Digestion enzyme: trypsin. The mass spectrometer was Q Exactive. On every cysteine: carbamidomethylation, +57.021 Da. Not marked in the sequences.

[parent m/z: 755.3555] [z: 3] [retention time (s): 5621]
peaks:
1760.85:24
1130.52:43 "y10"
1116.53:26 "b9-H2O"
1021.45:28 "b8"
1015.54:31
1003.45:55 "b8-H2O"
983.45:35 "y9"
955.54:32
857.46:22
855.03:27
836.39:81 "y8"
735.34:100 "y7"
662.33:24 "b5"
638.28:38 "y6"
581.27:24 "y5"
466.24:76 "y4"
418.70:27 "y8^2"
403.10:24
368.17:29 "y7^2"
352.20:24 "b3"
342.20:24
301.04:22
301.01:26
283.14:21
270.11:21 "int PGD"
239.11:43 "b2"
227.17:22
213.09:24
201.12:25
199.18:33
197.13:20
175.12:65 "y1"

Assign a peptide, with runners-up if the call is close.
THLFYEETLFFTPGDSGFR [confident, 99%]

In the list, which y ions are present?
y1, y4, y5, y6, y7, y8, y9 and y10.

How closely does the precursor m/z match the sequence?
Theoretical m/z = 755.3601, thus error = -6.1 ppm.

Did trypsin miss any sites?
Zero missed sites.